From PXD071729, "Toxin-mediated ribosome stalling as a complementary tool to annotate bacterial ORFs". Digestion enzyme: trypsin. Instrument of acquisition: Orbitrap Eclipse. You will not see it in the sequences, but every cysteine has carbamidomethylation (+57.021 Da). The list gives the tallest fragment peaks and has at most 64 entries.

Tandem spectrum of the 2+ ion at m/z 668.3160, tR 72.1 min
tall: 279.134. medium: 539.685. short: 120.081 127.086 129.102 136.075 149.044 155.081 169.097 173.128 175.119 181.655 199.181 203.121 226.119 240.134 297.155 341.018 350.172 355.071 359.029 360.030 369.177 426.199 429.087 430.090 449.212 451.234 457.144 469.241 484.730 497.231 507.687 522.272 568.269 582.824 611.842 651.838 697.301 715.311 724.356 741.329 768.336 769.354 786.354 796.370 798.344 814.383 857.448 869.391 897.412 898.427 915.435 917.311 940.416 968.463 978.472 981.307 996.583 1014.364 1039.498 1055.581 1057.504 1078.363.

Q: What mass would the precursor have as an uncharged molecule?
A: The neutral mass is 1334.617 Da, from (m/z − 1.00728) × 2.

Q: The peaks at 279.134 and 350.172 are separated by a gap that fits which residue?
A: Difference 71.038, in line with alanine (A) (residue mass 71.037).

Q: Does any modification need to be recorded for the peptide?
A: No modification to report.

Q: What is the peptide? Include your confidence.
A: GPAAESMAVTAAPY
Certainty: near certain
Not ruled out: none found

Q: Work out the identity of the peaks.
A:
279.134 y2
350.172 y3
715.311 b8
426.199 b5
897.412 b10-18
240.134 int(PAA)
369.177 int(PAAE)
697.301 b8-18
814.383 b9
1057.504 b12
968.463 b11-18
1039.498 b12-18
169.097 int(PA)
136.075 imm Y
297.155 b4
226.119 b3
127.086 a2
915.435 b10
155.081 b2
796.370 b9-18

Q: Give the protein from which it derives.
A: Transporter PPE51 (PPE51, P9WHY3), residues 59 to 72.

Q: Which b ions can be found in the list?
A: b2, b3, b4, b5, b8, b9, b10 and b12.

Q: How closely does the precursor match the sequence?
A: The error is -0.2 ppm relative to the theoretical m/z of 668.3161.